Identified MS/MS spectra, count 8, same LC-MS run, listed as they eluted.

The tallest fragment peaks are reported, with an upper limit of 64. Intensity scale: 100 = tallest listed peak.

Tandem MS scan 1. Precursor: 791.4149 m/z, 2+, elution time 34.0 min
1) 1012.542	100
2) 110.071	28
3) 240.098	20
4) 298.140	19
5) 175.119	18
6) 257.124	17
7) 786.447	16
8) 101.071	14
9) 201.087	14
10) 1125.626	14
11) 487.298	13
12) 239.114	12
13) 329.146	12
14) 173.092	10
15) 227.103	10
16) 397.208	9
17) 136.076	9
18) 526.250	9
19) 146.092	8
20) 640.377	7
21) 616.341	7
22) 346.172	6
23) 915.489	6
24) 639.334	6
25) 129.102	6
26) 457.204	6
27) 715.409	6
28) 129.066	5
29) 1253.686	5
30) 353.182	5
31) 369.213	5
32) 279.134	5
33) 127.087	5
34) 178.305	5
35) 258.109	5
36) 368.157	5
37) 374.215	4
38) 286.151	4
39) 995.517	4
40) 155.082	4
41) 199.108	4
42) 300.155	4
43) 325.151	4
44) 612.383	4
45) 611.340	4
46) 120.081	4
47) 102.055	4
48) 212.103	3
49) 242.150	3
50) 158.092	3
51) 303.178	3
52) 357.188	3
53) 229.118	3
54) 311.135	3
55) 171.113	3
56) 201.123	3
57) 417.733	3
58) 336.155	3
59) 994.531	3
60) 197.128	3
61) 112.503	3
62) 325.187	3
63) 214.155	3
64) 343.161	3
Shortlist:
#1 AEQQLPEAVELAQR (0.99)
Peak assignments:
1) 1012.542	100 "y9"
2) 110.071	28 "none"
3) 240.098	20 "int(EQ-H2O)"
4) 298.140	19 "int(PEA)"
5) 175.119	18 "y1"
6) 257.124	17 "int(QQ)"
7) 786.447	16 "y7"
8) 101.071	14 "Imm-Q"
9) 201.087	14 "b2"
10) 1125.626	14 "y10"
11) 487.298	13 "y4"
12) 239.114	12 "none"
13) 329.146	12 "b3"
14) 173.092	10 "a2"
15) 227.103	10 "int(PE)"
16) 397.208	9 "int(PEAV)"
17) 136.076	9 "none"
18) 526.250	9 "int(PEAVE)"
19) 146.092	8 "none"
20) 640.377	7 "none"
21) 616.341	7 "y5"
22) 346.172	6 "none"
23) 915.489	6 "y8"
24) 639.334	6 "int(PEAVEL)"
25) 129.102	6 "none"
26) 457.204	6 "b4"
27) 715.409	6 "y6"
28) 129.066	5 "none"
29) 1253.686	5 "y11"
30) 353.182	5 "none"
31) 369.213	5 "none"
32) 279.134	5 "none"
33) 127.087	5 "none"
34) 178.305	5 "none"
35) 258.109	5 "int(EQ)"
36) 368.157	5 "none"
37) 374.215	4 "y3"
38) 286.151	4 "y2-NH3"
39) 995.517	4 "y9-NH3"
40) 155.082	4 "none"
41) 199.108	4 "int(PE-CO)"
42) 300.155	4 "int(EAV)"
43) 325.151	4 "none"
44) 612.383	4 "none"
45) 611.340	4 "none"
46) 120.081	4 "none"
47) 102.055	4 "Imm-E"
48) 212.103	3 "none"
49) 242.150	3 "int(QL)"
50) 158.092	3 "y1-NH3"
51) 303.178	3 "y2"
52) 357.188	3 "y3-NH3"
53) 229.118	3 "int(VE)"
54) 311.135	3 "b3-H2O"
55) 171.113	3 "int(AV)"
56) 201.123	3 "int(VE-CO)"
57) 417.733	3 "none"
58) 336.155	3 "none"
59) 994.531	3 "y9-H2O"
60) 197.128	3 "none"
61) 112.503	3 "none"
62) 325.187	3 "none"
63) 214.155	3 "int(QL-CO)"
64) 343.161	3 "none"

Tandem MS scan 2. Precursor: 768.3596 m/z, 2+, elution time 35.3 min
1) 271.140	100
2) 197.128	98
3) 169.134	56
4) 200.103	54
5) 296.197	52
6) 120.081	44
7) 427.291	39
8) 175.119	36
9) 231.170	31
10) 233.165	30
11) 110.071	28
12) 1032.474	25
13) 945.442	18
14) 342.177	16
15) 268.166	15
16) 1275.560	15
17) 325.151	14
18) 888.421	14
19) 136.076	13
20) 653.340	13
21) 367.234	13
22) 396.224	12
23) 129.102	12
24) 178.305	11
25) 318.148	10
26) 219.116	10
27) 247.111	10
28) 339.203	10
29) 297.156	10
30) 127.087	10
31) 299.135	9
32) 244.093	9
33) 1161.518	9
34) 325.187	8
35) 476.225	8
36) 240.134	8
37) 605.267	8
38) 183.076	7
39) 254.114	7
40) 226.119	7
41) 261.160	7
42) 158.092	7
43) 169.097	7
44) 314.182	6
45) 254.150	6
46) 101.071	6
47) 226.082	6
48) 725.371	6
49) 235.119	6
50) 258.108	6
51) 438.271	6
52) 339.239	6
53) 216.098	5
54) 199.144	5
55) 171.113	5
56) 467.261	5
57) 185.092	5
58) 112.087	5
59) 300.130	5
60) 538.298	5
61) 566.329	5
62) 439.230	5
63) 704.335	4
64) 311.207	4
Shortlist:
#1 FINESGPSVEWDR (0.99)
Peak assignments:
1) 271.140	100 "none"
2) 197.128	98 "none"
3) 169.134	56 "none"
4) 200.103	54 "none"
5) 296.197	52 "none"
6) 120.081	44 "Imm-F"
7) 427.291	39 "none"
8) 175.119	36 "y1"
9) 231.170	31 "none"
10) 233.165	30 "a2"
11) 110.071	28 "none"
12) 1032.474	25 "y9"
13) 945.442	18 "y8"
14) 342.177	16 "none"
15) 268.166	15 "none"
16) 1275.560	15 "y11"
17) 325.151	14 "none"
18) 888.421	14 "y7"
19) 136.076	13 "none"
20) 653.340	13 "none"
21) 367.234	13 "none"
22) 396.224	12 "none"
23) 129.102	12 "none"
24) 178.305	11 "none"
25) 318.148	10 "none"
26) 219.116	10 "none"
27) 247.111	10 "none"
28) 339.203	10 "none"
29) 297.156	10 "none"
30) 127.087	10 "none"
31) 299.135	9 "none"
32) 244.093	9 "none"
33) 1161.518	9 "y10"
34) 325.187	8 "none"
35) 476.225	8 "y3"
36) 240.134	8 "none"
37) 605.267	8 "y4"
38) 183.076	7 "none"
39) 254.114	7 "none"
40) 226.119	7 "none"
41) 261.160	7 "b2"
42) 158.092	7 "y1-NH3"
43) 169.097	7 "none"
44) 314.182	6 "none"
45) 254.150	6 "none"
46) 101.071	6 "none"
47) 226.082	6 "none"
48) 725.371	6 "none"
49) 235.119	6 "none"
50) 258.108	6 "none"
51) 438.271	6 "none"
52) 339.239	6 "none"
53) 216.098	5 "none"
54) 199.144	5 "none"
55) 171.113	5 "none"
56) 467.261	5 "none"
57) 185.092	5 "none"
58) 112.087	5 "Imm-R-NH3"
59) 300.130	5 "none"
60) 538.298	5 "none"
61) 566.329	5 "none"
62) 439.230	5 "none"
63) 704.335	4 "y5"
64) 311.207	4 "none"

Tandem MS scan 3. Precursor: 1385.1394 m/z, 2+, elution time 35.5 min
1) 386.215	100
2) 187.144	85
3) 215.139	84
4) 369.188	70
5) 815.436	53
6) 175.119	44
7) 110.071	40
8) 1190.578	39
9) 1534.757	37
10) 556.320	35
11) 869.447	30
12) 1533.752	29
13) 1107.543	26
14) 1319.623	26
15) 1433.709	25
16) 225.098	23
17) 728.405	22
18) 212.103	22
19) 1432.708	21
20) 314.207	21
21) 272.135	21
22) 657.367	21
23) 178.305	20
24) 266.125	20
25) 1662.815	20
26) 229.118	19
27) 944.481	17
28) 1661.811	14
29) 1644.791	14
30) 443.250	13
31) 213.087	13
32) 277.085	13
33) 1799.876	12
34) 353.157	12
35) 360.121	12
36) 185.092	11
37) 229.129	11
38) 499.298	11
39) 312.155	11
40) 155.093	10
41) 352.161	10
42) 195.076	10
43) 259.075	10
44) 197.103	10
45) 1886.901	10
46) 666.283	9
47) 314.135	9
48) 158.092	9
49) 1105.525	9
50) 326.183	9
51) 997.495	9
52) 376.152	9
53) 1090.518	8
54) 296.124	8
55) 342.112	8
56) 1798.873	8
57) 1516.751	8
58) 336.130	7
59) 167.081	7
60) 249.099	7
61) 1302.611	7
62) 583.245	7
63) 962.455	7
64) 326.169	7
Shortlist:
#1 TLVEM[Oxidation]TESHQTLEM[Oxidation]YESATGIPNR (0.99)
Peak assignments:
1) 386.215	100 "y3"
2) 187.144	85 "a2"
3) 215.139	84 "b2"
4) 369.188	70 "y3-NH3"
5) 815.436	53 "y8"
6) 175.119	44 "y1"
7) 110.071	40 "Imm-H"
8) 1190.578	39 "y11-CH4SO"
9) 1534.757	37 "y14-CH4SO isotope"
10) 556.320	35 "y5"
11) 869.447	30 "none"
12) 1533.752	29 "y14-CH4SO"
13) 1107.543	26 "y10"
14) 1319.623	26 "y12-CH4SO"
15) 1433.709	25 "y13-CH4SO isotope"
16) 225.098	23 "int(SH)"
17) 728.405	22 "y7"
18) 212.103	22 "int(PN)"
19) 1432.708	21 "y13-CH4SO"
20) 314.207	21 "b3"
21) 272.135	21 "y2-NH3"
22) 657.367	21 "y6"
23) 178.305	20 "none"
24) 266.125	20 "int(HQ)"
25) 1662.815	20 "y15-CH4SO isotope"
26) 229.118	19 "int(VE)"
27) 944.481	17 "y9"
28) 1661.811	14 "y15-CH4SO"
29) 1644.791	14 "none"
30) 443.250	13 "b4"
31) 213.087	13 "none"
32) 277.085	13 "int(EM[Oxidation])"
33) 1799.876	12 "y16-CH4SO isotope"
34) 353.157	12 "int(SHQ)"
35) 360.121	12 "none"
36) 185.092	11 "none"
37) 229.129	11 "none"
38) 499.298	11 "y4"
39) 312.155	11 "none"
40) 155.093	10 "none"
41) 352.161	10 "none"
42) 195.076	10 "none"
43) 259.075	10 "int(EM[Oxidation]-H2O)"
44) 197.103	10 "int(SH-CO)"
45) 1886.901	10 "none"
46) 666.283	9 "none"
47) 314.135	9 "none"
48) 158.092	9 "y1-NH3"
49) 1105.525	9 "none"
50) 326.183	9 "none"
51) 997.495	9 "none"
52) 376.152	9 "int(VEM[Oxidation])"
53) 1090.518	8 "none"
54) 296.124	8 "none"
55) 342.112	8 "none"
56) 1798.873	8 "y16-CH4SO"
57) 1516.751	8 "none"
58) 336.130	7 "none"
59) 167.081	7 "none"
60) 249.099	7 "none"
61) 1302.611	7 "none"
62) 583.245	7 "none"
63) 962.455	7 "none"
64) 326.169	7 "none"

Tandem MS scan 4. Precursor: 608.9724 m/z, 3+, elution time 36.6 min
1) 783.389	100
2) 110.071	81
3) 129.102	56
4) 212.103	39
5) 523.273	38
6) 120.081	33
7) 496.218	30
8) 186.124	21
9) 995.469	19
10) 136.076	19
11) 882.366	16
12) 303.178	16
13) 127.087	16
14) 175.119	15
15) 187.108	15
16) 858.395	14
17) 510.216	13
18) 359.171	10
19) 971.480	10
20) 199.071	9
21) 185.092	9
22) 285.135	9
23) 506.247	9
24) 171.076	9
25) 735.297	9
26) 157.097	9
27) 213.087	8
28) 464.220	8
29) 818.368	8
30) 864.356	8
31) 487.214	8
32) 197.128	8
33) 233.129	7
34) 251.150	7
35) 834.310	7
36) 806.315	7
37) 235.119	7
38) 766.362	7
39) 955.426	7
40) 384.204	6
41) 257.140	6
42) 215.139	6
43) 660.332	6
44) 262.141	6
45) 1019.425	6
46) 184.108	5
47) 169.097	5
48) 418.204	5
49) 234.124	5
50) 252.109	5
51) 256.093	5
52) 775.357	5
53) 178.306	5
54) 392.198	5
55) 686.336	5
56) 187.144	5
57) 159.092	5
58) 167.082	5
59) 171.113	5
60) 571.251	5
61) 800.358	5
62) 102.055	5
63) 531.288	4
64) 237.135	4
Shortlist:
#1 GVITTPNFPDPYPHNR (0.90)
Peak assignments:
1) 783.389	100 "y6"
2) 110.071	81 "Imm-H"
3) 129.102	56 "a2"
4) 212.103	39 "int(PN)"
5) 523.273	38 "y4"
6) 120.081	33 "Imm-F"
7) 496.218	30 "none"
8) 186.124	21 "none"
9) 995.469	19 "y8"
10) 136.076	19 "Imm-Y"
11) 882.366	16 "none"
12) 303.178	16 "none"
13) 127.087	16 "none"
14) 175.119	15 "y1"
15) 187.108	15 "none"
16) 858.395	14 "none"
17) 510.216	13 "none"
18) 359.171	10 "int(PNF)"
19) 971.480	10 "none"
20) 199.071	9 "none"
21) 185.092	9 "int(PD-CO)"
22) 285.135	9 "none"
23) 506.247	9 "y4-NH3"
24) 171.076	9 "none"
25) 735.297	9 "none"
26) 157.097	9 "b2"
27) 213.087	8 "int(PD)"
28) 464.220	8 "none"
29) 818.368	8 "none"
30) 864.356	8 "none"
31) 487.214	8 "none"
32) 197.128	8 "int(IT-H2O)"
33) 233.129	7 "none"
34) 251.150	7 "none"
35) 834.310	7 "none"
36) 806.315	7 "none"
37) 235.119	7 "int(PH)"
38) 766.362	7 "y6-NH3"
39) 955.426	7 "none"
40) 384.204	6 "none"
41) 257.140	6 "none"
42) 215.139	6 "int(IT)"
43) 660.332	6 "none"
44) 262.141	6 "y4++"
45) 1019.425	6 "none"
46) 184.108	5 "int(PN-CO)"
47) 169.097	5 "none"
48) 418.204	5 "none"
49) 234.124	5 "none"
50) 252.109	5 "int(HN)"
51) 256.093	5 "none"
52) 775.357	5 "none"
53) 178.306	5 "none"
54) 392.198	5 "y6++"
55) 686.336	5 "y5"
56) 187.144	5 "int(IT-CO)"
57) 159.092	5 "none"
58) 167.082	5 "none"
59) 171.113	5 "none"
60) 571.251	5 "int(PNFPD)"
61) 800.358	5 "none"
62) 102.055	5 "none"
63) 531.288	4 "none"
64) 237.135	4 "none"

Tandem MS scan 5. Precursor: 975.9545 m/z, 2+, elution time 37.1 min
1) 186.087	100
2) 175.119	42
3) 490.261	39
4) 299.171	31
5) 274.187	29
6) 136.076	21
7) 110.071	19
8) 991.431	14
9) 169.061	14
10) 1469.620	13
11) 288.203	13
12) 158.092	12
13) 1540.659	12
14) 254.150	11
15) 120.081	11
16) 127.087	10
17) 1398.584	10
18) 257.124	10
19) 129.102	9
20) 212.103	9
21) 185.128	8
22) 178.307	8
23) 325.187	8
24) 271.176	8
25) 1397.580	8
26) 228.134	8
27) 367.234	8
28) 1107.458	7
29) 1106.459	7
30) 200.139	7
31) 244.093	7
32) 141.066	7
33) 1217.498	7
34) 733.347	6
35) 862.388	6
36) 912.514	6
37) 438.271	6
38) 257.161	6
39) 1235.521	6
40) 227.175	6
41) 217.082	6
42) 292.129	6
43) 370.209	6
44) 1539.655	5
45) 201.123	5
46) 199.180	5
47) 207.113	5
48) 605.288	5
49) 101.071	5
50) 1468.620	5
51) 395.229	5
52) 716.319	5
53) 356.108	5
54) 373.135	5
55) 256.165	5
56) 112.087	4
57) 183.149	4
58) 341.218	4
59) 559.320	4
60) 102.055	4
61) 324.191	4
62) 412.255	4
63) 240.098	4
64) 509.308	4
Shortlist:
#1 ANLLAAYQDEEQDSEVR (0.99)
Peak assignments:
1) 186.087	100 "b2"
2) 175.119	42 "y1"
3) 490.261	39 "y4"
4) 299.171	31 "b3"
5) 274.187	29 "y2"
6) 136.076	21 "Imm-Y"
7) 110.071	19 "none"
8) 991.431	14 "y8"
9) 169.061	14 "b2-NH3"
10) 1469.620	13 "none"
11) 288.203	13 "none"
12) 158.092	12 "a2"
13) 1540.659	12 "none"
14) 254.150	11 "none"
15) 120.081	11 "none"
16) 127.087	10 "none"
17) 1398.584	10 "y11 isotope"
18) 257.124	10 "none"
19) 129.102	9 "none"
20) 212.103	9 "none"
21) 185.128	8 "int(LA)"
22) 178.307	8 "none"
23) 325.187	8 "none"
24) 271.176	8 "a3"
25) 1397.580	8 "y11"
26) 228.134	8 "int(NL)"
27) 367.234	8 "none"
28) 1107.458	7 "y9 isotope"
29) 1106.459	7 "y9"
30) 200.139	7 "int(NL-CO)"
31) 244.093	7 "int(QD)"
32) 141.066	7 "none"
33) 1217.498	7 "y10-NH3"
34) 733.347	6 "y6"
35) 862.388	6 "y7"
36) 912.514	6 "none"
37) 438.271	6 "none"
38) 257.161	6 "y2-NH3"
39) 1235.521	6 "none"
40) 227.175	6 "int(LL)"
41) 217.082	6 "int(SE)"
42) 292.129	6 "int(YQ)"
43) 370.209	6 "none"
44) 1539.655	5 "y13"
45) 201.123	5 "none"
46) 199.180	5 "int(LL-CO)"
47) 207.113	5 "none"
48) 605.288	5 "y5"
49) 101.071	5 "Imm-Q"
50) 1468.620	5 "y12"
51) 395.229	5 "b4-NH3"
52) 716.319	5 "y6-NH3"
53) 356.108	5 "none"
54) 373.135	5 "int(QDE)"
55) 256.165	5 "int(LAA)"
56) 112.087	4 "Imm-R-NH3"
57) 183.149	4 "none"
58) 341.218	4 "int(NLL)"
59) 559.320	4 "none"
60) 102.055	4 "Imm-E"
61) 324.191	4 "none"
62) 412.255	4 "b4"
63) 240.098	4 "none"
64) 509.308	4 "none"

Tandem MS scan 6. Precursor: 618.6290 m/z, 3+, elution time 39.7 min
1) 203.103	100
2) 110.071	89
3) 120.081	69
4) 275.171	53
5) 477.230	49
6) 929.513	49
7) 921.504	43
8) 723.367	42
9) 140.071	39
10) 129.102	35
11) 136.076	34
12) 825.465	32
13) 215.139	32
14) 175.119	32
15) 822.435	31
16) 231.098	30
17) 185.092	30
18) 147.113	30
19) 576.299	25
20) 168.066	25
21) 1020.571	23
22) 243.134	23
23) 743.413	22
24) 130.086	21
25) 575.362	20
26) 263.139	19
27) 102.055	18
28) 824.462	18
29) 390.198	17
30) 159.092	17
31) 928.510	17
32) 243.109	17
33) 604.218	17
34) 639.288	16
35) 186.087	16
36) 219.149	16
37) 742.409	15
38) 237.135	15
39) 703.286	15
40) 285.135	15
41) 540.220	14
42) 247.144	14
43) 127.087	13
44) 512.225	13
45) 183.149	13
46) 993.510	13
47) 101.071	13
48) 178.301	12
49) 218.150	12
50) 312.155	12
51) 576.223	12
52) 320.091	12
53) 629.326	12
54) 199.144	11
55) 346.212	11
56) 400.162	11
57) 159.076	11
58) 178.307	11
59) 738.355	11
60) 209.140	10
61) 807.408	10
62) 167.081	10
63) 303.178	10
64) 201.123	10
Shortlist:
#1 TEGM[Oxidation]DFHVVVFVSDGAK (0.99)
Peak assignments:
1) 203.103	100 "a2"
2) 110.071	89 "Imm-H"
3) 120.081	69 "Imm-F"
4) 275.171	53 "y3"
5) 477.230	49 "y5"
6) 929.513	49 "none"
7) 921.504	43 "y9"
8) 723.367	42 "y7"
9) 140.071	39 "none"
10) 129.102	35 "y1-H2O"
11) 136.076	34 "none"
12) 825.465	32 "none"
13) 215.139	32 "none"
14) 175.119	32 "none"
15) 822.435	31 "y8"
16) 231.098	30 "b2"
17) 185.092	30 "none"
18) 147.113	30 "y1"
19) 576.299	25 "y6"
20) 168.066	25 "none"
21) 1020.571	23 "y10"
22) 243.134	23 "none"
23) 743.413	22 "none"
24) 130.086	21 "y1-NH3"
25) 575.362	20 "none"
26) 263.139	19 "none"
27) 102.055	18 "Imm-E"
28) 824.462	18 "none"
29) 390.198	17 "y4"
30) 159.092	17 "none"
31) 928.510	17 "none"
32) 243.109	17 "none"
33) 604.218	17 "none"
34) 639.288	16 "none"
35) 186.087	16 "none"
36) 219.149	16 "int(VF-CO)"
37) 742.409	15 "none"
38) 237.135	15 "int(HV)"
39) 703.286	15 "none"
40) 285.135	15 "int(FH)"
41) 540.220	14 "none"
42) 247.144	14 "int(VF)"
43) 127.087	13 "none"
44) 512.225	13 "none"
45) 183.149	13 "none"
46) 993.510	13 "none"
47) 101.071	13 "none"
48) 178.301	12 "none"
49) 218.150	12 "y2"
50) 312.155	12 "none"
51) 576.223	12 "none"
52) 320.091	12 "int(GM[Oxidation]D)"
53) 629.326	12 "none"
54) 199.144	11 "int(VV)"
55) 346.212	11 "int(VVF)"
56) 400.162	11 "int(DFH)"
57) 159.076	11 "none"
58) 178.307	11 "none"
59) 738.355	11 "none"
60) 209.140	10 "int(HV-CO)"
61) 807.408	10 "none"
62) 167.081	10 "none"
63) 303.178	10 "none"
64) 201.123	10 "y2-NH3"

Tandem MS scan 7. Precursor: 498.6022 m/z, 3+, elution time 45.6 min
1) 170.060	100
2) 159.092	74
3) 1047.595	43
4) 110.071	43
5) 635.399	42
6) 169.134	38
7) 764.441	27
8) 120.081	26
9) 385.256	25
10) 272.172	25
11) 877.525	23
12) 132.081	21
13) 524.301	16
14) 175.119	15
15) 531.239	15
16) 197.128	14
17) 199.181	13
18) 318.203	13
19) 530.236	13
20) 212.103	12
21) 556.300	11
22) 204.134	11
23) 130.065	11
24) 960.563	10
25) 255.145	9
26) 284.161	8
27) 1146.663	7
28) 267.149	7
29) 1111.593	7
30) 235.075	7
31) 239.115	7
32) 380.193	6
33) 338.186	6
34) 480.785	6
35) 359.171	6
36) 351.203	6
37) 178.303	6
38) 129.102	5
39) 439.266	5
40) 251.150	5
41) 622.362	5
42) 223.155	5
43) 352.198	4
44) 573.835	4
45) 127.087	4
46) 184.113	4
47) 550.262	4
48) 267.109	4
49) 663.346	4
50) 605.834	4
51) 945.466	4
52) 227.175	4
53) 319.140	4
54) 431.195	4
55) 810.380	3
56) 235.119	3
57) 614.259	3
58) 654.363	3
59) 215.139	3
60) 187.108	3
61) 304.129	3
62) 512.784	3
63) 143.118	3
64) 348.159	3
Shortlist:
#1 WPVSM[Oxidation]LEHILPR (0.99)
Peak assignments:
1) 170.060	100 "none"
2) 159.092	74 "Imm-W"
3) 1047.595	43 "y9-CH4SO"
4) 110.071	43 "Imm-H"
5) 635.399	42 "y5"
6) 169.134	38 "none"
7) 764.441	27 "y6"
8) 120.081	26 "none"
9) 385.256	25 "y3"
10) 272.172	25 "y2"
11) 877.525	23 "y7"
12) 132.081	21 "none"
13) 524.301	16 "y9-CH4SO++"
14) 175.119	15 "y1"
15) 531.239	15 "none"
16) 197.128	14 "none"
17) 199.181	13 "none"
18) 318.203	13 "y5++"
19) 530.236	13 "none"
20) 212.103	12 "none"
21) 556.300	11 "y9++"
22) 204.134	11 "none"
23) 130.065	11 "none"
24) 960.563	10 "y8-CH4SO"
25) 255.145	9 "y2-NH3"
26) 284.161	8 "int(PVS)"
27) 1146.663	7 "y10-CH4SO"
28) 267.149	7 "none"
29) 1111.593	7 "y9"
30) 235.075	7 "none"
31) 239.115	7 "none"
32) 380.193	6 "int(LEH)"
33) 338.186	6 "none"
34) 480.785	6 "y8-CH4SO++"
35) 359.171	6 "none"
36) 351.203	6 "none"
37) 178.303	6 "none"
38) 129.102	5 "none"
39) 439.266	5 "y7++"
40) 251.150	5 "none"
41) 622.362	5 "y11-CH4SO++"
42) 223.155	5 "none"
43) 352.198	4 "none"
44) 573.835	4 "y10-CH4SO++"
45) 127.087	4 "none"
46) 184.113	4 "none"
47) 550.262	4 "none"
48) 267.109	4 "none"
49) 663.346	4 "none"
50) 605.834	4 "y10++"
51) 945.466	4 "none"
52) 227.175	4 "none"
53) 319.140	4 "none"
54) 431.195	4 "int(PVSM[Oxidation])"
55) 810.380	3 "none"
56) 235.119	3 "none"
57) 614.259	3 "none"
58) 654.363	3 "y11++"
59) 215.139	3 "none"
60) 187.108	3 "none"
61) 304.129	3 "none"
62) 512.784	3 "y8++"
63) 143.118	3 "none"
64) 348.159	3 "int(SM[Oxidation]L)"

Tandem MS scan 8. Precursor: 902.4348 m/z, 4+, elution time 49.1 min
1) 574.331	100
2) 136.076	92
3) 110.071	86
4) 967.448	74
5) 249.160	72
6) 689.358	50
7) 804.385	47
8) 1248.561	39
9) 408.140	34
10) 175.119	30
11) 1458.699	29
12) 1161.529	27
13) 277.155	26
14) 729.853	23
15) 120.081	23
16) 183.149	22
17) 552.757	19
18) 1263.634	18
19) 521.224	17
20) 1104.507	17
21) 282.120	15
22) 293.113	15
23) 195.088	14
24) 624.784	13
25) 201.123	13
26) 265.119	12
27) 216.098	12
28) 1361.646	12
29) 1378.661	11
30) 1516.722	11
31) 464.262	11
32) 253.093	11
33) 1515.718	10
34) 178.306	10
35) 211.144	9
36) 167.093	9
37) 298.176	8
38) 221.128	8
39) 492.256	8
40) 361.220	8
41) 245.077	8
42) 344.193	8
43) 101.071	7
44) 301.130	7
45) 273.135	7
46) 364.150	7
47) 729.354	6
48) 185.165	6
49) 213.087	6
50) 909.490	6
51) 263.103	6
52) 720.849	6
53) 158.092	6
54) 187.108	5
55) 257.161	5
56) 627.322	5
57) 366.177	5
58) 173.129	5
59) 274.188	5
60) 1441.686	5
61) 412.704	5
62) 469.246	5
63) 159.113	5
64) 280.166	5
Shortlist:
#1 IYEDIHDSRLQSLSQTFDPLSGHYDDGGVSVR (0.90)
Peak assignments:
1) 574.331	100 "y6"
2) 136.076	92 "Imm-Y"
3) 110.071	86 "Imm-H"
4) 967.448	74 "y9"
5) 249.160	72 "a2"
6) 689.358	50 "y7"
7) 804.385	47 "y8"
8) 1248.561	39 "y12"
9) 408.140	34 "int(YED)"
10) 175.119	30 "y1"
11) 1458.699	29 "y14"
12) 1161.529	27 "y11"
13) 277.155	26 "b2"
14) 729.853	23 "y14++"
15) 120.081	23 "Imm-F"
16) 183.149	22 "int(PL-CO)"
17) 552.757	19 "y10++"
18) 1263.634	18 "none"
19) 521.224	17 "b4"
20) 1104.507	17 "y10"
21) 282.120	15 "int(SGH)"
22) 293.113	15 "int(YE)"
23) 195.088	14 "int(GH)"
24) 624.784	13 "y12++"
25) 201.123	13 "int(SL)"
26) 265.119	12 "int(YE-CO)"
27) 216.098	12 "int(QS)"
28) 1361.646	12 "y13"
29) 1378.661	11 "none"
30) 1516.722	11 "none"
31) 464.262	11 "none"
32) 253.093	11 "int(HD)"
33) 1515.718	10 "none"
34) 178.306	10 "none"
35) 211.144	9 "int(PL)"
36) 167.093	9 "int(GH-CO)"
37) 298.176	8 "int(PLS)"
38) 221.128	8 "none"
39) 492.256	8 "int(PLSGH)"
40) 361.220	8 "y3"
41) 245.077	8 "int(ED)"
42) 344.193	8 "y3-NH3"
43) 101.071	7 "Imm-Q"
44) 301.130	7 "int(HY)"
45) 273.135	7 "int(HY-CO)"
46) 364.150	7 "int(TFD)"
47) 729.354	6 "b12++"
48) 185.165	6 "none"
49) 213.087	6 "int(DP)"
50) 909.490	6 "none"
51) 263.103	6 "int(FD)"
52) 720.849	6 "b12-NH3++"
53) 158.092	6 "y1-NH3"
54) 187.108	5 "int(VS)"
55) 257.161	5 "y2-NH3"
56) 627.322	5 "none"
57) 366.177	5 "int(DIH)"
58) 173.129	5 "int(SL-CO)"
59) 274.188	5 "y2"
60) 1441.686	5 "none"
61) 412.704	5 "none"
62) 469.246	5 "none"
63) 159.113	5 "int(VS-CO)"
64) 280.166	5 "int(PLS-H2O)"

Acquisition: The sample is from Scylla paramamosain. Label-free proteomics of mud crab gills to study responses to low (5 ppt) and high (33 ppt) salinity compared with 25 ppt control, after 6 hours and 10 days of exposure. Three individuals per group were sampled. Gill proteins extracted with 8 M urea and sonication, cleaned up, separated by SDS-PAGE in five fractions, in-gel trypsin digestion, fractions pooled; C18 nanoLC with 194 min gradient on Orbitrap Fusion Lumos, DDA HCD; MaxQuant LFQ. Protease: trypsin. Fragmentation by HCD; spectra measured on Orbitrap Fusion Lumos.